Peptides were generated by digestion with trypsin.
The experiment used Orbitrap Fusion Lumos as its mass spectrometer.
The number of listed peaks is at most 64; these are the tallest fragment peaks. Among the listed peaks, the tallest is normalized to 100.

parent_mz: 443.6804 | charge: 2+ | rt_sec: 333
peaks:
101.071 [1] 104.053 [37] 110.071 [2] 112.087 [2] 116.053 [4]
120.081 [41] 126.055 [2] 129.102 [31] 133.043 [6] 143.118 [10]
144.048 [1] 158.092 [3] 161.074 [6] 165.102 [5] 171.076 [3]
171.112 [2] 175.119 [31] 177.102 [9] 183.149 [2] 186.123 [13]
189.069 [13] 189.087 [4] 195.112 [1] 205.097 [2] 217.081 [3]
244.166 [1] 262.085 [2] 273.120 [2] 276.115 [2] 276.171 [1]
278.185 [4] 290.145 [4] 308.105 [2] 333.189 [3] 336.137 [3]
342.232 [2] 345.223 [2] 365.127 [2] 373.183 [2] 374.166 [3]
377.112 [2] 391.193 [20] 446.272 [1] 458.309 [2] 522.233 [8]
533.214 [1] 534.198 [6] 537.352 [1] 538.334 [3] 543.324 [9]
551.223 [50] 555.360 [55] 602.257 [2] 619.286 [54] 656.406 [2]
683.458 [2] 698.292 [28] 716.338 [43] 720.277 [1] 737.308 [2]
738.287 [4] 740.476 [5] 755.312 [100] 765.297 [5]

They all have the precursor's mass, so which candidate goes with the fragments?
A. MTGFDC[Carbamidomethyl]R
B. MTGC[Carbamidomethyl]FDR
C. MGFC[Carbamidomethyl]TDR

C (MGFC[Carbamidomethyl]TDR).

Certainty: almost certain, 99%
Matched peaks: 755.31 (y6+) | 551.22 (y4+) | 120.08 (immonium F) | 104.05 (immonium M) | 175.12 (y1+) | 698.29 (y5+) | 391.19 (y3+) | 189.07 (b2+) | 133.04 (immonium C(cam)) | 534.20 (y4-NH3+) | 161.07 (a2+) | 189.09 (TD-CO internal) | 738.29 (y6-NH3+) | 290.15 (y2+) | 158.09 (y1-NH3+) | 374.17 (y3-NH3+) | 217.08 (TD internal) | 336.14 (b3+) | 365.13 (GFC[Carbamidomethyl] internal) | 308.11 (FC[Carbamidomethyl] internal) | 276.12 (y4++) | 273.12 (y2-NH3+) | 377.11 (C[Carbamidomethyl]TD internal) | 373.18 (y3-H2O+) | 262.09 (C[Carbamidomethyl]T internal) | 737.31 (y6-H2O+) | 112.09 (immonium R-NH3) | 533.21 (y4-H2O+)
Apparently also in the isolation window: FGKPLGIR, 2+, precursor 444.28. Ions: 205.10 (b2+) | 333.19 (b3+) | 345.22 (y3+) | 458.31 (y4+) | 543.32 (b5+) | 555.36 (y5+) | 683.46 (y6+) | 740.48 (y7+)